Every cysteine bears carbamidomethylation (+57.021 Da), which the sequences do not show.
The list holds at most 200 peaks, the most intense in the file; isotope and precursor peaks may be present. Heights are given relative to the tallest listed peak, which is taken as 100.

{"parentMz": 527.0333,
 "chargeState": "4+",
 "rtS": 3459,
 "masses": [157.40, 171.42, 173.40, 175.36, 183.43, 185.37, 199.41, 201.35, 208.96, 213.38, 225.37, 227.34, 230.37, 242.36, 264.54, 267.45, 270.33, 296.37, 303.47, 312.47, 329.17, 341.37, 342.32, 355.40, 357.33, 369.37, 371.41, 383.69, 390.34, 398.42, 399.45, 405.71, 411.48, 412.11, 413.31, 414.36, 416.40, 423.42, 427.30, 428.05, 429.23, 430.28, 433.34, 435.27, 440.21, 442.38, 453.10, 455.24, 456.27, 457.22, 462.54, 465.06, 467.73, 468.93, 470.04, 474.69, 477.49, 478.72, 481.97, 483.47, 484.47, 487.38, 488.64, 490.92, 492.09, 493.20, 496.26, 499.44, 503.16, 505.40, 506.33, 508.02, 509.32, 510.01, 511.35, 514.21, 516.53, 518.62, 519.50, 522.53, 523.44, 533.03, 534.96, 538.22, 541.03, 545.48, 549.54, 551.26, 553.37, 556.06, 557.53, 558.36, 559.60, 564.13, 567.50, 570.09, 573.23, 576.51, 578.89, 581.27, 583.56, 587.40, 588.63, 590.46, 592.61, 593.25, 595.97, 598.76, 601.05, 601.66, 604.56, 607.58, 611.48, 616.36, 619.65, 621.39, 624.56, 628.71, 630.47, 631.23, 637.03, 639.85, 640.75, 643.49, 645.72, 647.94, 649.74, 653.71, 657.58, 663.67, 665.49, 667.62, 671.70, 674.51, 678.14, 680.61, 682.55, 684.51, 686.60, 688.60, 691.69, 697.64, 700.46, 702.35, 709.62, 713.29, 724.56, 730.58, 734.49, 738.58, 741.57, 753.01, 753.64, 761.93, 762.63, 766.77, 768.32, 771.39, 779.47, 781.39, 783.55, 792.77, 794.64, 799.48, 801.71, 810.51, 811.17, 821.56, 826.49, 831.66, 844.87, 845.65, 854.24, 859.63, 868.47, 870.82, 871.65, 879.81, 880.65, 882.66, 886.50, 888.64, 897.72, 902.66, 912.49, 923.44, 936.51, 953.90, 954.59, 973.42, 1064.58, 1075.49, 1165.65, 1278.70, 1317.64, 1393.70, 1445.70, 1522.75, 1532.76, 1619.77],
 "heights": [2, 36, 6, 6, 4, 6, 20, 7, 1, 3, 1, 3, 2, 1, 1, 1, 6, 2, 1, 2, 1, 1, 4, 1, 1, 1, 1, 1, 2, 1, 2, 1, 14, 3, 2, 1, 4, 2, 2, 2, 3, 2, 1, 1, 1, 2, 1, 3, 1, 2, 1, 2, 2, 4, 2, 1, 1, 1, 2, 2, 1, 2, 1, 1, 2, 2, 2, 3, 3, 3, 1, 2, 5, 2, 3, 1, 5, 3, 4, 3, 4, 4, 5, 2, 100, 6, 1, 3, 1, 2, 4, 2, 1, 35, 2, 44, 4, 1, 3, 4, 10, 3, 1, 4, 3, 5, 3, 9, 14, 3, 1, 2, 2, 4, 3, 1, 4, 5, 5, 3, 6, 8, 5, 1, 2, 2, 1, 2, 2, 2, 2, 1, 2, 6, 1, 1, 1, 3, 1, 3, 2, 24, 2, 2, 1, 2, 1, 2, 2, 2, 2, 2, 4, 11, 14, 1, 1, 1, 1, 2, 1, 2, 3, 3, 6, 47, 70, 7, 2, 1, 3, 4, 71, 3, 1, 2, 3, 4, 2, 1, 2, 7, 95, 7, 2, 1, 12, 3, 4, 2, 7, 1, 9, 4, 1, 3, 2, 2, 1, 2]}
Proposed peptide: VVLSSPEDLTKDFEELKR
Match confidence: almost certain, 99%
PTMs: none
Molecular formula: C93H153N23O32
Share of listed intensity explained: 45%
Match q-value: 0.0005
Source protein: Microtubule-associated protein 1A isoform X1 (MAP1A, A0ABM5EWX5)
Location: 737-754
Protein's organism: Pogona vitticeps
Measured neutral mass: 2104.104 Da
Fragment annotation: 541.03 y13^3; 897.72 y15^2; 854.24 y14^2; 810.51 y13^2; 570.09 y14^3; 697.64 y11^2; 411.48 y6^2; 936.51 y7; 761.93 y12^2; 583.56 y9^2; 1165.65 y9; 598.76 y15^3; 639.85 y10^2; 821.56 y6; 1064.58 y8; 545.48 y4; 674.51 y5; 416.40 y3; 1278.70 y10; 1393.70 y11

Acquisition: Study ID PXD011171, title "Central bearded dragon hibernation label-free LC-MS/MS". Source organism: Pogona vitticeps. For digestion, trypsin was used. Note that the instrument was Orbitrap Fusion Lumos. Fragment tolerance: 0.5 m/z.